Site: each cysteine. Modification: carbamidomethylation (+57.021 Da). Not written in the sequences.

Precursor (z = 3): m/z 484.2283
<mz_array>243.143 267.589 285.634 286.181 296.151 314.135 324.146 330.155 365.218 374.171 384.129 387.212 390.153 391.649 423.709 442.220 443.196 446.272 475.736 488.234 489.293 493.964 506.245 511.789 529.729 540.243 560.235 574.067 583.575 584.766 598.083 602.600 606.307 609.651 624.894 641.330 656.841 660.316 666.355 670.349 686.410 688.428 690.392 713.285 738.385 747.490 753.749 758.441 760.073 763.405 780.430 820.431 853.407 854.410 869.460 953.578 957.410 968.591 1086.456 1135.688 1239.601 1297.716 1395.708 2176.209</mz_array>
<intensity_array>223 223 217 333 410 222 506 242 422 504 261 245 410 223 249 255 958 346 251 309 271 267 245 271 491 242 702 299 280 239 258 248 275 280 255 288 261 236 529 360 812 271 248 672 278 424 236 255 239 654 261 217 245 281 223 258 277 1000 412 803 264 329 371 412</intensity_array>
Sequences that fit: {"HWHHDPFEAFK": "99%"}
Modified residues: none | Formula: C70H87N19O16 | Monoisotopic mass: 1449.6578 Da | Precursor error: +3.6 ppm | Bonds covered: 6 of 10 | Protein's organism: Mus musculus | Measured neutral mass: 1449.663 Da | Termini: one end was not made by the enzyme | Order not fixed by the main ion series: H1-W2, A9-K11
Annotation: a2 = 296.151 | b2 = 324.146 | y3 = 365.218 | b3-H2O = 443.196 | y5 = 641.330 | b5 = 713.285 | y6 = 738.385 | y7 = 853.407 | b7 = 957.410 | b8 = 1086.456

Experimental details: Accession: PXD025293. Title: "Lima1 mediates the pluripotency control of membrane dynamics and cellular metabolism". The sample derives from Mus musculus. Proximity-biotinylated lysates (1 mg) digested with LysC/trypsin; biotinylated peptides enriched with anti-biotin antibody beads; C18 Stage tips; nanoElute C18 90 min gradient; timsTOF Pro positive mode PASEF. The enzyme used for digestion was trypsin. Instrument for these spectra: timsTOF Pro. Processing: isotope clusters collapsed and converted to charge 1; other peaks left as measured.